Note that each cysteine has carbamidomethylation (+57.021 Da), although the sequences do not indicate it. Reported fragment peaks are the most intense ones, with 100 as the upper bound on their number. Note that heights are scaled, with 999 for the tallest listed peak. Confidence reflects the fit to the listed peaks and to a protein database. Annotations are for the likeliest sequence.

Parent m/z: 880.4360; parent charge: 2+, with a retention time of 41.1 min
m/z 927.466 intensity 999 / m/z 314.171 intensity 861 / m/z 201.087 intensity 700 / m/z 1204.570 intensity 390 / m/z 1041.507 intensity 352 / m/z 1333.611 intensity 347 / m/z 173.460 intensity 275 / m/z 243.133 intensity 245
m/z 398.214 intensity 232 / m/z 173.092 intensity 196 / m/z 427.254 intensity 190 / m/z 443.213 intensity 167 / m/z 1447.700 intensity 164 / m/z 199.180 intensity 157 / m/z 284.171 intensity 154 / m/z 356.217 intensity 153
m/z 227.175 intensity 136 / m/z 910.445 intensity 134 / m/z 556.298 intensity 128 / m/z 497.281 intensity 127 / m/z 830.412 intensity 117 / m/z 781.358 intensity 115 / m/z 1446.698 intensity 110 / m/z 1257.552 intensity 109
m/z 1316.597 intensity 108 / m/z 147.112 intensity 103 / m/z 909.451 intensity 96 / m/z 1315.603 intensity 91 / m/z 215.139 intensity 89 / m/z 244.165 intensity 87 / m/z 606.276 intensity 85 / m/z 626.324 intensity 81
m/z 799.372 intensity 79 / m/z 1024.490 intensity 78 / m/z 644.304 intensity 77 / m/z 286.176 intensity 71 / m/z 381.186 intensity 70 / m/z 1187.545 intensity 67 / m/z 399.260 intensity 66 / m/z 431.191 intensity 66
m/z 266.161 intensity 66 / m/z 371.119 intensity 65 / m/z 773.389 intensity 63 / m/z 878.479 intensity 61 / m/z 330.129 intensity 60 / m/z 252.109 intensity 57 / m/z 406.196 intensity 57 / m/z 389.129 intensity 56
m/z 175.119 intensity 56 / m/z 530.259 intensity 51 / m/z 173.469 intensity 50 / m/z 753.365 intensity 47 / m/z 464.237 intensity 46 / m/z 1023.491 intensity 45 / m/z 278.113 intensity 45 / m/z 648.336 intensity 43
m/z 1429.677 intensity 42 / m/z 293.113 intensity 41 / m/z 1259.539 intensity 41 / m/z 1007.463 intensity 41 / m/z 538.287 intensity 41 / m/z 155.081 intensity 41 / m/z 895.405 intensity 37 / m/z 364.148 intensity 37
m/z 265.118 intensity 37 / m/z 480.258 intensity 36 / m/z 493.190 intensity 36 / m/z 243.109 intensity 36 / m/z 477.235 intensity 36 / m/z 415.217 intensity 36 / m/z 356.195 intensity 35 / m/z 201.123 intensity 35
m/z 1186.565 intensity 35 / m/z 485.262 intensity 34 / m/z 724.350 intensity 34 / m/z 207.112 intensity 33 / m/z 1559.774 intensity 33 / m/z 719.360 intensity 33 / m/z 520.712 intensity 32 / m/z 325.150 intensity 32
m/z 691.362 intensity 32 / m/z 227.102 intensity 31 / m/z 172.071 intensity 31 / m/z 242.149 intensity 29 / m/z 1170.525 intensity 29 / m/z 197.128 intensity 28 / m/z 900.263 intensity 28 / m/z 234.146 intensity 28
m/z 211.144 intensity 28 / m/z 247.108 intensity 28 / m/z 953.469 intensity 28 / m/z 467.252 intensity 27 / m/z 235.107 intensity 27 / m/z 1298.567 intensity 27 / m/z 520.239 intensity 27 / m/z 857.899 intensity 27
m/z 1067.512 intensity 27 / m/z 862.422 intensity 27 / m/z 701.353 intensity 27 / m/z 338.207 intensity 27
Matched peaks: 147.112 [y1 +K], 284.171 [y2 +H], 398.214 [y3 +N], 497.281 [y4 +V], 626.324 [y5 +E], 773.389 [y6 +F], 830.412 [y7 +G], 927.466 [y8 +P], 464.237 [y8²⁺], 1041.507 [y9 +N], 1204.570 [y10 +Y], 1333.611 [y11 +E], 1446.698 [y12 +I], 1559.774 [y13 +I], 201.087 [b2 +AE], 314.171 [b3 +I], 427.254 [b4 +I], 556.298 [b5 +E], 719.360 [b6 +Y], 266.161 [y2-H2O], 381.186 [y3-NH3], 480.258 [y4-NH3], 909.451 [y8-H2O], 910.445 [y8-NH3], 1023.491 [y9-H2O], 1024.490 [y9-NH3], 1186.565 [y10-H2O], 1187.545 [y10-NH3], 1315.603 [y11-H2O], 1316.597 [y11-NH3], 1429.677 [y12-NH3], 538.287 [b5-H2O], 701.353 [b6-H2O], 173.092 [a2], 286.176 [a3], 399.260 [a4], 691.362 [a6], 155.081 [internal PG], 199.180 [internal II-CO], 215.139 [internal EI-CO], 227.175 [internal II], 243.133 [internal EI], 252.109 [internal NH], 265.118 [internal EY-CO], 278.113 [internal YN], 293.113 [internal EY], 338.207 [internal EII-H2O], 356.217 [internal EII], 406.196 [internal IEY], 431.191 [internal PGFE], 485.262 [internal EIIE], 520.239 [internal IEYN], 530.259 [internal PGFEV], 644.304 [internal PGFEVN], 1447.700 [y12 iso1]
Suggested sequence: AEIIEYNPGFEVNHK - secure, 99%
Molecular formula: C80H118N20O25
Precursor mass error: -0.1 ppm
Intensity explained: 77%
Bond coverage: 13 of 14
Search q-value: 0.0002

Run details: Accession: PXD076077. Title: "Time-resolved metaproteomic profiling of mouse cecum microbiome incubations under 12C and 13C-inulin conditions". The proteins were cleaved with trypsin. Tandem mass spectra were obtained on Orbitrap Fusion by means of HCD fragmentation.